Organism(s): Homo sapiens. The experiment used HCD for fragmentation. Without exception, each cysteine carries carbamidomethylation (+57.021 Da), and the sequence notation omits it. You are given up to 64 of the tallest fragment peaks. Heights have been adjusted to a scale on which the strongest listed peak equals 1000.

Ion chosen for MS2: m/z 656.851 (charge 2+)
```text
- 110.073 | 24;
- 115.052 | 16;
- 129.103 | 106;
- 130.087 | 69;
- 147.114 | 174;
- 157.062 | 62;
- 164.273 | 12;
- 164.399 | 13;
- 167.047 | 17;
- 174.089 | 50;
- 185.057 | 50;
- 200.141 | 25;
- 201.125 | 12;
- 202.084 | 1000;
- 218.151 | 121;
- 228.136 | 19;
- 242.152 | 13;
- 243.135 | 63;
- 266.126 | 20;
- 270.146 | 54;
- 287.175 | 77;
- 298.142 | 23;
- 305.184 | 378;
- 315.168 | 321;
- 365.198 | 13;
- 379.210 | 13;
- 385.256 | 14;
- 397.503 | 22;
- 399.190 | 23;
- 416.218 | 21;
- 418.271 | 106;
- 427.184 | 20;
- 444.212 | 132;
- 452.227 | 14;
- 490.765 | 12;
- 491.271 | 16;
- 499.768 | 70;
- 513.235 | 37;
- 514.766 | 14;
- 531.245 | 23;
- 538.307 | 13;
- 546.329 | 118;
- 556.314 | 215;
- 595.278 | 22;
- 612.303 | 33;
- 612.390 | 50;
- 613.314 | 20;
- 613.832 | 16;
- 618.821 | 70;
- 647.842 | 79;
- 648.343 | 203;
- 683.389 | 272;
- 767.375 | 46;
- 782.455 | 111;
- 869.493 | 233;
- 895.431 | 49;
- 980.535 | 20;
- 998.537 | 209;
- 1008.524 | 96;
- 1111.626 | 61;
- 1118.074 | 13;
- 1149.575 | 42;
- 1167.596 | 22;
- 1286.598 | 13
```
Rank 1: SNIESVHQISAK
Probability: 99%
Modified residues: none | Monoisotopic mass: 1311.6783 Da | Explained intensity: 90% | Backbone bonds with an ion: 10 of 11 | Protein match: Rho guanine nucleotide exchange factor 38 (ARHGEF38, Q9NXL2) | Location: 139-150 | Taxon: Homo sapiens
Fragment assignments:
147.114	y1
218.151	y2
305.184	y3
418.271	y4
546.329	y5
683.389	y6
782.455	y7
869.493	y8
998.537	y9
499.768	y9²⁺
1111.626	y10
556.314	y10²⁺
202.084	b2
315.168	b3
444.212	b4
531.245	b5
767.375	b7
895.431	b8
1008.524	b9
129.103	y1-H2O
130.087	y1-NH3
200.141	y2-H2O
201.125	y2-NH3
980.535	y9-H2O
490.765	y9-H2O²⁺
185.057	b2-NH3
298.142	b3-NH3
427.184	b4-NH3
513.235	b5-H2O
612.303	b6-H2O
1149.575	b11-NH3
174.089	a2
287.175	a3
416.218	a4
647.842	p-H2O²⁺
648.343	p-NH3²⁺
228.136	int(NI)
242.152	int(QI)
243.135	int(IE)
266.126	int(HQ)
365.198	int(VHQ)
379.210	int(HQI)
452.227	int(SVHQ)
110.073	immonium H